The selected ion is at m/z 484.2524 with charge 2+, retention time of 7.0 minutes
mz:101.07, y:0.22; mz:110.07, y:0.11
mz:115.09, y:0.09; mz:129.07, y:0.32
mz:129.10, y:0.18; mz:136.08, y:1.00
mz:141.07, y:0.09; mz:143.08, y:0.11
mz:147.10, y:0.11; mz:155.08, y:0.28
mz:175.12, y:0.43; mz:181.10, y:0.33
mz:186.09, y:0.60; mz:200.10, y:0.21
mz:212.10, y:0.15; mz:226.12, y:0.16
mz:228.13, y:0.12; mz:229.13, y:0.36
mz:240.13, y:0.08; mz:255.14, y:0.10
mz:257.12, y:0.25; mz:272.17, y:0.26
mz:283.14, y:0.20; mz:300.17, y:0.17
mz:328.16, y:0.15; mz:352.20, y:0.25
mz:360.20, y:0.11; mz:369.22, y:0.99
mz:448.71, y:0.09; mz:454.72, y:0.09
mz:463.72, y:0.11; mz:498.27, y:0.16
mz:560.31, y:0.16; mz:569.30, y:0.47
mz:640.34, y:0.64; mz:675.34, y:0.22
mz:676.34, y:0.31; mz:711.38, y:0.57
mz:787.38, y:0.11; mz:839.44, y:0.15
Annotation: y1 +R 175.12; y2 +P 272.17; y3 +P 369.22; y4 +E 498.27; y5 +A 569.30; y6 +A 640.34; y7 +A 711.38; y9 +GA 839.44; b2 +GA 129.07; b3 +G 186.09; b4 +A 257.12; b5 +A 328.16; y2-NH3 255.14; y3-NH3 352.20; a2 101.07; a4 229.13; a5 300.17; internal-AA-CO 115.09; internal-AA 143.08; internal-AGA 200.10
Top hit: GAGAAAAEPPR (99%)
Mods: none; Calculated mass: 966.4883 Da; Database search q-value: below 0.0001; From protein: AAA+ ATPase domain-containing protein (CHLRE_14g627576v5, A0A2K3CYE9); Location: 3449-3459; Residues whose order the peaks leave open: G1-A2

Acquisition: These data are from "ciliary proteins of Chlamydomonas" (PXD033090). Sample origin: Chlamydomonas reinhardtii. The sample: strain: 21gr (CC-1690, mt+); genotype: wild type; material: cilia. Proteolysis was carried out with trypsin. The mass spectrometer used was Q Exactive HF, with HCD as the fragmentation method.